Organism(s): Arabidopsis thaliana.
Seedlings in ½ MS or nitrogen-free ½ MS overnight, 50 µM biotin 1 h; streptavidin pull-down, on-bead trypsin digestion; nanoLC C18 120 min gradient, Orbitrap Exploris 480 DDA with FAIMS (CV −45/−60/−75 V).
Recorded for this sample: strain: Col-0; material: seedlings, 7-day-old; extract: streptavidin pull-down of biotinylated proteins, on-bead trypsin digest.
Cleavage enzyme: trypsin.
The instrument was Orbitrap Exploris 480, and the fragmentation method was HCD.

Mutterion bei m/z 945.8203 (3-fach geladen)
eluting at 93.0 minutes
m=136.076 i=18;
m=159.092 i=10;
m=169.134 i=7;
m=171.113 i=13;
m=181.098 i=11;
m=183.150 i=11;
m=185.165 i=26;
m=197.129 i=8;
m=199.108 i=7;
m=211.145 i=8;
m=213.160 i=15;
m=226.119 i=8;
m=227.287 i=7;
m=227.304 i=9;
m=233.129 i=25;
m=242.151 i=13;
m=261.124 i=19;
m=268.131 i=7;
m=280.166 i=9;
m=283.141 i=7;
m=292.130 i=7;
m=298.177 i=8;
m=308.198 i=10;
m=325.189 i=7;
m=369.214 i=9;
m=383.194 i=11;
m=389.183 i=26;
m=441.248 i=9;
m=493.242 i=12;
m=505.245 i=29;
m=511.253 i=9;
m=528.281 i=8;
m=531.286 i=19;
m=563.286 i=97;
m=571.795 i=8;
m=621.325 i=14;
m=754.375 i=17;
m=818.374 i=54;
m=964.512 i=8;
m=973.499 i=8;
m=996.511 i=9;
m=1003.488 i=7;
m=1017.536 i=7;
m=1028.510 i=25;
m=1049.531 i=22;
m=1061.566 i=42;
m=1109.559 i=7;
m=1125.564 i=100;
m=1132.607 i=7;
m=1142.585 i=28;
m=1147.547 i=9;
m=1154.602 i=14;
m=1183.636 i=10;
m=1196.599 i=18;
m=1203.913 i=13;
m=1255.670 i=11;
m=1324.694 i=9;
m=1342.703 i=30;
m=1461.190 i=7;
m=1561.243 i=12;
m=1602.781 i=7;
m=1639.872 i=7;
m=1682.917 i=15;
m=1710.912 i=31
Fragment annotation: 505.245 y4; 818.374 y7 +PSE; 1028.510 y9 +PI; 1125.564 y10 +P; 563.286 y10²⁺; 1196.599 y11 +A; 1049.531 y20²⁺; 1154.602 y22²⁺ +PI; 171.113 b2 +IG; 242.151 b3 +A; 528.281 b6 +ATN; 1142.585 b12; 1255.670 b13 +I; 1342.703 b14 +S; 1639.872 b17 +PTV; 1710.912 b18 +A; 441.248 y4-CH4SO; 754.375 y7-CH4SO; 964.512 y9-CH4SO; 1061.566 y10-CH4SO; 531.286 y10-CH4SO²⁺; 1132.607 y11-CH4SO; 1017.536 y20-CH4SO²⁺; 511.253 b6-NH3; 1324.694 b14-H2O; 1682.917 a18; 169.134 internal PV-CO; 181.098 internal PT-H2O; 183.150 internal PI-CO; 197.129 internal PV; 199.108 internal PT; 211.145 internal PI; 280.166 internal ISP-H2O; 298.177 internal ISP; 308.198 internal PIP; 325.189 internal NPI; 369.214 internal PTVA; 621.325 internal PPIPSE
Proposed peptide: IGAATNPIPVADISPTVAPPIPSEPM(ox)NK with a sodium ion in place of a proton (+21.982 Da) (unlocalised) - 0.40
Measured neutral mass: 2834.439 Da